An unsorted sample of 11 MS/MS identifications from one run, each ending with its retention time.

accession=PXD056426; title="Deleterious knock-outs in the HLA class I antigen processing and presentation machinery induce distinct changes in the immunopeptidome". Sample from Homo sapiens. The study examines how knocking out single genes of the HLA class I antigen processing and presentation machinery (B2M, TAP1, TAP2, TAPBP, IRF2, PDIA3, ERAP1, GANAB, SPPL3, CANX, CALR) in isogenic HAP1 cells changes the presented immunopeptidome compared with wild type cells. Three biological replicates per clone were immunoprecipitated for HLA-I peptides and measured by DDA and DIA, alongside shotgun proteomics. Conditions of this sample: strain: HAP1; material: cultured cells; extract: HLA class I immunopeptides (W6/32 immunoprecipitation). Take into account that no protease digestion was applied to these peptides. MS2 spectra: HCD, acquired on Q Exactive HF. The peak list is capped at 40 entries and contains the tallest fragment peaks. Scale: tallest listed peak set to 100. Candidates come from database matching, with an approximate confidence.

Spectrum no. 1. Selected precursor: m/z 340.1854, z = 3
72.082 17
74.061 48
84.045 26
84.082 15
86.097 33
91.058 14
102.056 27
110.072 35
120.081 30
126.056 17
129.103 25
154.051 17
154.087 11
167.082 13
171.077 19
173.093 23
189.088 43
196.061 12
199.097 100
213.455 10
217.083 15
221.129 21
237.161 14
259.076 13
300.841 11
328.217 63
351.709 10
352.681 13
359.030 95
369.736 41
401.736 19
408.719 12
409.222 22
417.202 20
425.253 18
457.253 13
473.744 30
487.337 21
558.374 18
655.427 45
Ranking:
#1 SEM(ox)PAAKRL - 99%
Ion assignments:
72.082 17 n/a
74.061 48 n/a
84.045 26 imm(E-H2O)
84.082 15 imm(K-NH3)
86.097 33 imm(L/I)
91.058 14 n/a
102.056 27 imm(E)
110.072 35 n/a
120.081 30 n/a
126.056 17 n/a
129.103 25 n/a
154.051 17 n/a
154.087 11 n/a
167.082 13 n/a
171.077 19 n/a
173.093 23 n/a
189.088 43 a2+
196.061 12 n/a
199.097 100 n/a
213.455 10 n/a
217.083 15 b2+
221.129 21 n/a
237.161 14 n/a
259.076 13 n/a
300.841 11 n/a
328.217 63 y6++
351.709 10 n/a
352.681 13 n/a
359.030 95 n/a
369.736 41 y7-CH4SO++
401.736 19 y7++
408.719 12 n/a
409.222 22 n/a
417.202 20 n/a
425.253 18 n/a
457.253 13 y8-H2O++
473.744 30 n/a
487.337 21 y4+
558.374 18 y5+
655.427 45 y6+
Recorded at 21.2 min

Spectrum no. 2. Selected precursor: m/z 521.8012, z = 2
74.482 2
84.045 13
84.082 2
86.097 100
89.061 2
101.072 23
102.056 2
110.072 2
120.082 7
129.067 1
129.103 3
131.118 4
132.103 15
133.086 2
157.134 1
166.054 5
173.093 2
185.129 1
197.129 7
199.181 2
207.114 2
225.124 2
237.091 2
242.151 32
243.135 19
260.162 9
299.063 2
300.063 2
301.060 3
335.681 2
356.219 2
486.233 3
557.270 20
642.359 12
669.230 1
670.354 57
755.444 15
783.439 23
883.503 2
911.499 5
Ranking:
#1 REAEALLQL - 99%
Ion assignments:
74.482 2 n/a
84.045 13 imm(E-H2O)
84.082 2 n/a
86.097 100 imm(L/I)
89.061 2 n/a
101.072 23 imm(Q)
102.056 2 imm(E)
110.072 2 n/a
120.082 7 n/a
129.067 1 n/a
129.103 3 n/a
131.118 4 n/a
132.103 15 y1+
133.086 2 n/a
157.134 1 int. AL-CO
166.054 5 n/a
173.093 2 n/a
185.129 1 int. AL
197.129 7 n/a
199.181 2 n/a
207.114 2 n/a
225.124 2 n/a
237.091 2 n/a
242.151 32 y2-H2O+
243.135 19 y2-NH3+
260.162 9 y2+
299.063 2 n/a
300.063 2 n/a
301.060 3 n/a
335.681 2 b6++
356.219 2 y3-NH3+
486.233 3 b4+
557.270 20 b5+
642.359 12 a6+
669.230 1 n/a
670.354 57 b6+
755.444 15 a7+
783.439 23 b7+
883.503 2 a8+
911.499 5 b8+
Recorded at 81.6 min

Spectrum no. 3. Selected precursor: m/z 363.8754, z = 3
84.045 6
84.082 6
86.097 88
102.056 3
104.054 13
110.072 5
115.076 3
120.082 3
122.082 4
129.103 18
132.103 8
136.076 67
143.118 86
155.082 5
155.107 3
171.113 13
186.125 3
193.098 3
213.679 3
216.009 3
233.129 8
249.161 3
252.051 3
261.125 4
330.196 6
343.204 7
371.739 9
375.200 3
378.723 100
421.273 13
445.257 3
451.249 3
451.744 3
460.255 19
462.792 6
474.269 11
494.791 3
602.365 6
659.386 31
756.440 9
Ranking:
#1 GLYPGKVREA - 99%
Ion assignments:
84.045 6 imm(E-H2O)
84.082 6 imm(K-NH3)
86.097 88 imm(L/I)
102.056 3 imm(E)
104.054 13 n/a
110.072 5 n/a
115.076 3 n/a
120.082 3 n/a
122.082 4 n/a
129.103 18 n/a
132.103 8 n/a
136.076 67 imm(Y)
143.118 86 a2+
155.082 5 int. PG
155.107 3 n/a
171.113 13 b2+
186.125 3 int. GK
193.098 3 n/a
213.679 3 n/a
216.009 3 n/a
233.129 8 int. YP-CO
249.161 3 n/a
252.051 3 n/a
261.125 4 int. YP
330.196 6 y6++
343.204 7 n/a
371.739 9 n/a
375.200 3 y3+
378.723 100 y7++
421.273 13 n/a
445.257 3 n/a
451.249 3 y8-H2O++
451.744 3 y8-NH3++
460.255 19 y8++
462.792 6 n/a
474.269 11 y4+
494.791 3 n/a
602.365 6 y5+
659.386 31 y6+
756.440 9 y7+
Recorded at 37.7 min

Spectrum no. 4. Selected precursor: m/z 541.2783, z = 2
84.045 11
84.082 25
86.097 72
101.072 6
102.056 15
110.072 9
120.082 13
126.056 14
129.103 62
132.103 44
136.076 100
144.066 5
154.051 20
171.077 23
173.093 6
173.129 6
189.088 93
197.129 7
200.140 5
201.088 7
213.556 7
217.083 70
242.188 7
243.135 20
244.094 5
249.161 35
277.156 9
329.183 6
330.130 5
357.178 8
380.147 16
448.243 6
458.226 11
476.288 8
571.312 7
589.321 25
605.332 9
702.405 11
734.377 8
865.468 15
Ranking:
#1 SEYIKAEEL - 99%
Ion assignments:
84.045 11 imm(E-H2O)
84.082 25 imm(K-NH3)
86.097 72 imm(L/I)
101.072 6 n/a
102.056 15 imm(E)
110.072 9 n/a
120.082 13 n/a
126.056 14 n/a
129.103 62 n/a
132.103 44 y1+
136.076 100 imm(Y)
144.066 5 n/a
154.051 20 n/a
171.077 23 n/a
173.093 6 int. AE-CO
173.129 6 n/a
189.088 93 a2+
197.129 7 n/a
200.140 5 int. KA
201.088 7 int. AE
213.556 7 n/a
217.083 70 b2+
242.188 7 int. IK
243.135 20 y2-H2O+
244.094 5 n/a
249.161 35 int. YI-CO
277.156 9 int. YI
329.183 6 int. KAE
330.130 5 int. AEE
357.178 8 n/a
380.147 16 b3+
448.243 6 n/a
458.226 11 int. KAEE
476.288 8 int. YIKA
571.312 7 y5-H2O+
589.321 25 y5+
605.332 9 n/a
702.405 11 y6+
734.377 8 n/a
865.468 15 y7+
Recorded at 58.7 min

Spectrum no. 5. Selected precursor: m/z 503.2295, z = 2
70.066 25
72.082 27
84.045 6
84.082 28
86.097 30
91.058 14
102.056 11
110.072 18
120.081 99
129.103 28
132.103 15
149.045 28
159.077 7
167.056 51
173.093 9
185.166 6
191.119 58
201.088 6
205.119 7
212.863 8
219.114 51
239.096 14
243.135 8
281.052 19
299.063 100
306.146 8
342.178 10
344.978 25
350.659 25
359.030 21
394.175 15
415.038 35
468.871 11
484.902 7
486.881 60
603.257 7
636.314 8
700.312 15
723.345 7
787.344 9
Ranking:
#1 FASPNM(ox)HSV - 99%
Ion assignments:
70.066 25 imm(P)
72.082 27 imm(V)
84.045 6 n/a
84.082 28 n/a
86.097 30 n/a
91.058 14 n/a
102.056 11 n/a
110.072 18 imm(H)
120.081 99 imm(F)
129.103 28 n/a
132.103 15 n/a
149.045 28 n/a
159.077 7 n/a
167.056 51 n/a
173.093 9 n/a
185.166 6 n/a
191.119 58 a2+
201.088 6 n/a
205.119 7 y2+
212.863 8 n/a
219.114 51 b2+
239.096 14 n/a
243.135 8 n/a
281.052 19 n/a
299.063 100 n/a
306.146 8 b3+
342.178 10 y3+
344.978 25 n/a
350.659 25 y6++
359.030 21 n/a
394.175 15 y7++
415.038 35 n/a
468.871 11 n/a
484.902 7 n/a
486.881 60 n/a
603.257 7 y5+
636.314 8 y6-CH4SO+
700.312 15 y6+
723.345 7 y7-CH4SO+
787.344 9 y7+
Recorded at 37.8 min

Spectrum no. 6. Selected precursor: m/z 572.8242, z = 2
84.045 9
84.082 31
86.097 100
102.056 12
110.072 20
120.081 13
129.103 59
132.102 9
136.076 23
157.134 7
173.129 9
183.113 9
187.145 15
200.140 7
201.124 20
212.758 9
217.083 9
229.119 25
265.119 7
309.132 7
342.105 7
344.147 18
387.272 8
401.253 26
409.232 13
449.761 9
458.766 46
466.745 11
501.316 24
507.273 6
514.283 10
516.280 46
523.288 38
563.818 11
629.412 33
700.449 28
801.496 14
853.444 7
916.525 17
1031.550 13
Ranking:
#1 LDDTAKNLRV - 99%
Ion assignments:
84.045 9 n/a
84.082 31 imm(K-NH3)
86.097 100 imm(L/I)
102.056 12 n/a
110.072 20 n/a
120.081 13 n/a
129.103 59 n/a
132.102 9 n/a
136.076 23 n/a
157.134 7 n/a
173.129 9 n/a
183.113 9 n/a
187.145 15 n/a
200.140 7 int. AK
201.124 20 a2+
212.758 9 n/a
217.083 9 int. DT
229.119 25 b2+
265.119 7 n/a
309.132 7 n/a
342.105 7 n/a
344.147 18 b3+
387.272 8 y3+
401.253 26 y7++
409.232 13 n/a
449.761 9 y8-H2O++
458.766 46 y8++
466.745 11 n/a
501.316 24 y4+
507.273 6 y9-H2O++
514.283 10 b9++
516.280 46 y9++
523.288 38 n/a
563.818 11 precursor-H2O++
629.412 33 y5+
700.449 28 y6+
801.496 14 y7+
853.444 7 b8-H2O+
916.525 17 y8+
1031.550 13 y9+
Recorded at 60.7 min

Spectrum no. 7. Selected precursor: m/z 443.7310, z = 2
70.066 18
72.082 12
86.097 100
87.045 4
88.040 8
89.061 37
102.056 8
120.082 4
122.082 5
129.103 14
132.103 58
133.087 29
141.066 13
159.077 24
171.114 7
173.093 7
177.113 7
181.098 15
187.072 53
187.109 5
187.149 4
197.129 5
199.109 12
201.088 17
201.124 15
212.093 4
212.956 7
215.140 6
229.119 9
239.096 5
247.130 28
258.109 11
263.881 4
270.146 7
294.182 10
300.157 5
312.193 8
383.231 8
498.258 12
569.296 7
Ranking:
#1 GEAPTLADL - 85%
#2 SVDPVAADL - 5%
Another sequence also explains some of the peaks.
Ion assignments (first sequence):
70.066 18 imm(P)
72.082 12 n/a
86.097 100 imm(L/I)
87.045 4 n/a
88.040 8 imm(D)
89.061 37 n/a
102.056 8 imm(E)
120.082 4 n/a
122.082 5 n/a
129.103 14 n/a
132.103 58 y1+
133.087 29 n/a
141.066 13 n/a
159.077 24 a2+
171.114 7 int. PT-CO
173.093 7 int. EA-CO
177.113 7 n/a
181.098 15 int. PT-H2O
187.072 53 b2+
187.109 5 n/a
187.149 4 n/a
197.129 5 int. TL-H2O
199.109 12 int. PT
201.088 17 int. EA
201.124 15 n/a
212.093 4 n/a
212.956 7 n/a
215.140 6 int. TL
229.119 9 y2-H2O+
239.096 5 n/a
247.130 28 y2+
258.109 11 b3+
263.881 4 n/a
270.146 7 int. APT
294.182 10 int. PTL-H2O
300.157 5 y3-H2O+
312.193 8 int. PTL
383.231 8 int. APTL
498.258 12 int. PTLAD
569.296 7 b6+
Recorded at 86.4 min

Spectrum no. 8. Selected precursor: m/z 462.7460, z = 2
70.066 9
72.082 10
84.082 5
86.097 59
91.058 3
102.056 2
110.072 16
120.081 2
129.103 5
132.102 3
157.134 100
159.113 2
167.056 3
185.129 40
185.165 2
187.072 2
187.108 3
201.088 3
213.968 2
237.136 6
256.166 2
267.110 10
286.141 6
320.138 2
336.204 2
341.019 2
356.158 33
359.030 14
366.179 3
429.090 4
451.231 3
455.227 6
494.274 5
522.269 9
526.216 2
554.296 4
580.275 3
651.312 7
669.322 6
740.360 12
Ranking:
#1 ALADVVHEA - 99%
Ion assignments:
70.066 9 n/a
72.082 10 imm(V)
84.082 5 n/a
86.097 59 imm(L/I)
91.058 3 n/a
102.056 2 imm(E)
110.072 16 imm(H)
120.081 2 n/a
129.103 5 n/a
132.102 3 n/a
157.134 100 a2+
159.113 2 n/a
167.056 3 n/a
185.129 40 b2+
185.165 2 n/a
187.072 2 int. AD
187.108 3 n/a
201.088 3 y2-H2O+
213.968 2 n/a
237.136 6 int. VH
256.166 2 b3+
267.110 10 int. HE
286.141 6 int. ADV
320.138 2 n/a
336.204 2 int. VVH
341.019 2 n/a
356.158 33 y3+
359.030 14 n/a
366.179 3 int. VHE
429.090 4 n/a
451.231 3 int. DVVH
455.227 6 y4+
494.274 5 n/a
522.269 9 n/a
526.216 2 n/a
554.296 4 y5+
580.275 3 n/a
651.312 7 y6-H2O+
669.322 6 y6+
740.360 12 y7+
Recorded at 58.0 min

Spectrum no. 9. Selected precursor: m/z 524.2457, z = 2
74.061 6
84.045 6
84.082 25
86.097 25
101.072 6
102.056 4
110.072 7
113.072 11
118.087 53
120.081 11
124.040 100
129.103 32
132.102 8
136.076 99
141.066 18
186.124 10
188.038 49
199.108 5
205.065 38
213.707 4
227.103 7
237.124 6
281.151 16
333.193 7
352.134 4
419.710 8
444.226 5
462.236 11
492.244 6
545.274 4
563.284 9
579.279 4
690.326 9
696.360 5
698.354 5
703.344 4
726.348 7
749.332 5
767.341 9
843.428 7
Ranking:
#1 GM(ox)FGKETYV - 99%
Ion assignments:
74.061 6 imm(T)
84.045 6 imm(E-H2O)
84.082 25 imm(K-NH3)
86.097 25 n/a
101.072 6 n/a
102.056 4 imm(E)
110.072 7 n/a
113.072 11 n/a
118.087 53 y1+
120.081 11 imm(F)
124.040 100 n/a
129.103 32 n/a
132.102 8 n/a
136.076 99 imm(Y)
141.066 18 b2-CH4SO+
186.124 10 n/a
188.038 49 n/a
199.108 5 n/a
205.065 38 b2+
213.707 4 n/a
227.103 7 n/a
237.124 6 n/a
281.151 16 y2+
333.193 7 int. FGK
352.134 4 b3+
419.710 8 n/a
444.226 5 n/a
462.236 11 int. FGKE
492.244 6 precursor-CH4SO++
545.274 4 n/a
563.284 9 n/a
579.279 4 n/a
690.326 9 n/a
696.360 5 y6+
698.354 5 n/a
703.344 4 b7-CH4SO+
726.348 7 n/a
749.332 5 b7-H2O+
767.341 9 b7+
843.428 7 y7+
Recorded at 51.1 min

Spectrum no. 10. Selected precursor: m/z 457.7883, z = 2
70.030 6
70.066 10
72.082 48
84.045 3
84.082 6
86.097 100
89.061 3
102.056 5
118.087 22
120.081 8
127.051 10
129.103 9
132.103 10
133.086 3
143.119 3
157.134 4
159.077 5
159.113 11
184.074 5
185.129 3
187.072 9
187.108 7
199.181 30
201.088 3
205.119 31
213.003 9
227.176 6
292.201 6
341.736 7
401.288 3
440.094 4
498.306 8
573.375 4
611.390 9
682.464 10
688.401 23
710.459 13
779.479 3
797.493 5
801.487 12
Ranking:
#1 LLDRIVSV - 99%
Ion assignments:
70.030 6 n/a
70.066 10 n/a
72.082 48 imm(V)
84.045 3 n/a
84.082 6 n/a
86.097 100 imm(L/I)
89.061 3 n/a
102.056 5 n/a
118.087 22 y1+
120.081 8 n/a
127.051 10 n/a
129.103 9 n/a
132.103 10 n/a
133.086 3 n/a
143.119 3 n/a
157.134 4 n/a
159.077 5 n/a
159.113 11 n/a
184.074 5 n/a
185.129 3 n/a
187.072 9 n/a
187.108 7 y2-H2O+
199.181 30 a2+
201.088 3 n/a
205.119 31 y2+
213.003 9 n/a
227.176 6 b2+
292.201 6 n/a
341.736 7 n/a
401.288 3 n/a
440.094 4 n/a
498.306 8 b4+
573.375 4 y5+
611.390 9 b5+
682.464 10 a6+
688.401 23 y6+
710.459 13 b6+
779.479 3 b7-H2O+
797.493 5 b7+
801.487 12 y7+
Recorded at 79.9 min

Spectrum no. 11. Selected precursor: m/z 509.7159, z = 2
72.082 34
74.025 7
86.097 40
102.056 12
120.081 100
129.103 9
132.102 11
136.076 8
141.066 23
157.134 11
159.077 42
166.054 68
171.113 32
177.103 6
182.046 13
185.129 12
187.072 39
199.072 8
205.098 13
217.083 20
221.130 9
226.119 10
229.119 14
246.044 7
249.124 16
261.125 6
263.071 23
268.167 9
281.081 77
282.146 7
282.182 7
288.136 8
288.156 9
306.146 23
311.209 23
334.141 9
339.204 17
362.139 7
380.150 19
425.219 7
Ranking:
#1 GEFTGFVDM(ox) - 99%
Ion assignments:
72.082 34 imm(V)
74.025 7 n/a
86.097 40 n/a
102.056 12 imm(E)
120.081 100 imm(F)
129.103 9 n/a
132.102 11 n/a
136.076 8 n/a
141.066 23 n/a
157.134 11 n/a
159.077 42 a2+
166.054 68 y1+
171.113 32 n/a
177.103 6 int. GF-CO
182.046 13 n/a
185.129 12 n/a
187.072 39 b2+
199.072 8 n/a
205.098 13 int. GF
217.083 20 y2-CH4SO+
221.130 9 int. FT-CO
226.119 10 n/a
229.119 14 n/a
246.044 7 n/a
249.124 16 int. FT
261.125 6 n/a
263.071 23 y2-H2O+
268.167 9 n/a
281.081 77 y2+
282.146 7 n/a
282.182 7 n/a
288.136 8 n/a
288.156 9 n/a
306.146 23 a3+
311.209 23 n/a
334.141 9 b3+
339.204 17 n/a
362.139 7 y3-H2O+
380.150 19 y3+
425.219 7 n/a
Recorded at 80.8 min